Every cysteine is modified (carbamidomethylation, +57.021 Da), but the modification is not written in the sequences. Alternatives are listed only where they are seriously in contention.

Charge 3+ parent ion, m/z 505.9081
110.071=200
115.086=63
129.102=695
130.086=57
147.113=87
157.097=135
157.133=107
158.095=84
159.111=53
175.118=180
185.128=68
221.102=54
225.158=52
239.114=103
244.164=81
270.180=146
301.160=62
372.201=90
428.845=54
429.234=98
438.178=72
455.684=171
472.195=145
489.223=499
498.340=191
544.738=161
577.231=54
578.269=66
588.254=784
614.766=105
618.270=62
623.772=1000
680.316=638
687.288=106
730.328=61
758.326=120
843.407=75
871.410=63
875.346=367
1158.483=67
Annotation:
m/z 175.118: y1 +R
m/z 489.223: y4 +PGC
m/z 618.270: y5 +E
m/z 875.346: y7 +PC
m/z 438.178: y7^2
m/z 544.738: y9^2 +GR
m/z 588.254: y10^2 +S
m/z 623.772: y11^2 +A
m/z 680.316: y12^2 +L
m/z 157.097: b2 +GV
m/z 270.180: b3 +L
m/z 158.095: y1-NH3
m/z 472.195: y4-NH3
m/z 1158.483: y10-NH3
m/z 614.766: y11-H2O^2
m/z 129.102: a2
m/z 157.133: internal-LA-CO
m/z 185.128: internal-LA
m/z 301.160: internal-SGR
Likeliest peptide: GVLASGRPCEPGCR
P(correct): 0.99
Mods: only the fixed ones
Matched intensity: 74%
Order not fixed by the main ion series: G1-V2, G6-R7, P8-C9, P11-C13

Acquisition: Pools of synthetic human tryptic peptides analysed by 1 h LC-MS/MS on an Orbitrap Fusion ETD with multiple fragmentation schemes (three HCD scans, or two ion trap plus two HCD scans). Sample details: run type: standard. Tandem mass spectra were obtained by HCD. These are synthetic peptides, not a digest.